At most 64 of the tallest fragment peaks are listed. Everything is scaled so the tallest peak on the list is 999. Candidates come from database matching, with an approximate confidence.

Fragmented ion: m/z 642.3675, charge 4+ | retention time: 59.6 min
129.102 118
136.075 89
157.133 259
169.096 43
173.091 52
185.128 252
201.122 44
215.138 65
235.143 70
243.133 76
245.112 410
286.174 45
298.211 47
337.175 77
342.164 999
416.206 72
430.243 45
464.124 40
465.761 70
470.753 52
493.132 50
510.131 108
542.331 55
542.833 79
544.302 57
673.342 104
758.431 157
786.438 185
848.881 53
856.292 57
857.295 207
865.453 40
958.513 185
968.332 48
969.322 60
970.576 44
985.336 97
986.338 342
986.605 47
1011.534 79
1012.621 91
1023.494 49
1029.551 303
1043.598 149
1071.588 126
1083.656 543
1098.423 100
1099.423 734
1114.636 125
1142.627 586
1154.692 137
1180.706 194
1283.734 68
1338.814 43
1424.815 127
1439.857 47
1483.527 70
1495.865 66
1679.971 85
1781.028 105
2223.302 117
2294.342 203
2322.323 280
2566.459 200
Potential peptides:
1. RMQKEITALAPSTMKIKIIAPPE (90%)
Calculated mass: 2565.4386 Da | Error: +0.9 ppm | Backbone bonds with an ion: 10 of 22 | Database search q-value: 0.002 | Precursor neutral mass: 2565.441 Da | Residues the ladder does not order: R1-Q3, P11-A20, P22-E23
Explained peaks:
mz,ion
245.112,y2
286.174,int. ITA
298.211,int. IIA
337.175,b5 2+
342.164,y3
416.206,b3
470.753,b8-H2O 2+
544.302,b4
673.342,b5
758.431,a6
786.438,b6
958.513,b8
1043.598,a9
1071.588,b9
1114.636,a10
1142.627,b10
1424.815,y13
1495.865,y14
1679.971,y16
1781.028,y17
2294.342,a21
2322.323,b21

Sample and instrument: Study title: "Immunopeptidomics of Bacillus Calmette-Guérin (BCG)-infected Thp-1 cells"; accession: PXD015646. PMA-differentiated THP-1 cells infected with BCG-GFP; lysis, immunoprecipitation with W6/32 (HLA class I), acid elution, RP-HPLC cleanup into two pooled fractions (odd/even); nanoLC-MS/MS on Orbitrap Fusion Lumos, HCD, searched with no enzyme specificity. Sample conditions: organism: Homo sapiens infected with Mycobacterium bovis BCG; strain: THP-1; material: macrophage-like cells (PMA-differentiated); treatment: infection with BCG-GFP; extract: HLA class I-bound peptides (W6/32 immunoprecipitation); fraction: pooled odd HPLC fractions. Measurement was carried out with no protease digestion. Analysis was carried out on Orbitrap Fusion Lumos.